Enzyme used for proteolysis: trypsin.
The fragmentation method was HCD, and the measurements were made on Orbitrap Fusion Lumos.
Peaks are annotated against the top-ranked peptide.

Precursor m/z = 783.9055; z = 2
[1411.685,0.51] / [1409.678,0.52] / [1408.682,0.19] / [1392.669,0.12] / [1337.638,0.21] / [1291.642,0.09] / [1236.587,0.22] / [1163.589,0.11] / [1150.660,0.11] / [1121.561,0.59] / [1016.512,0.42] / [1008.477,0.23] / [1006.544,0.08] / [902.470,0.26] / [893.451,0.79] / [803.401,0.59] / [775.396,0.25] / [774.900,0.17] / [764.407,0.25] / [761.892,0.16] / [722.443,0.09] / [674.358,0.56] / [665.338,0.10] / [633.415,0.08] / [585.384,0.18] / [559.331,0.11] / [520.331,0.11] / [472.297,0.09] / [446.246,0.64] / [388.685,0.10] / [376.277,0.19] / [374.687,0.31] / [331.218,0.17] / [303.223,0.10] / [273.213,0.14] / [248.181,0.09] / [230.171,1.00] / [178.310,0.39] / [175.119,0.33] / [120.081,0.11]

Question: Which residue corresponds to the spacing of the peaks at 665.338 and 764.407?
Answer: The gap comes to 99.069. The residue that fits is valine (V), residue mass 99.068.

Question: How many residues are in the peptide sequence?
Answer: It has 11 residues.

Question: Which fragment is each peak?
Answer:
- 175.119: y(1) +R
- 665.338: y(5)
- 764.407: y(6) +V
- 893.451: y(7) +E
- 1008.477: y(8) +D
- 1121.561: y(9) +I
- 1236.587: y(10) +D
- 331.218: b(1) +(+229.16)-T
- 446.246: b(2) +D
- 559.331: b(3) +I
- 674.358: b(4) +D
- 803.401: b(5) +E
- 902.470: b(6) +V
- 1016.512: b(7) +N
- 1163.589: b(8) +F
- 1291.642: b(9) +Q
- 303.223: a(1)
- 774.900: precursor-H2O(2+)
- 775.396: precursor-NH3(2+)
- 120.081: immonium F
- 230.171: tag ion

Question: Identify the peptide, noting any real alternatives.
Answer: (+229.16)-TDIDEVNFQTR
Estimated confidence: 0.99
Other candidates: none close

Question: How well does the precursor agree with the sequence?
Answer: The error is +4.9 ppm relative to the theoretical m/z of 783.9017.

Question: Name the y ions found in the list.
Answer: y1, y5, y6, y7, y8, y9 and y10.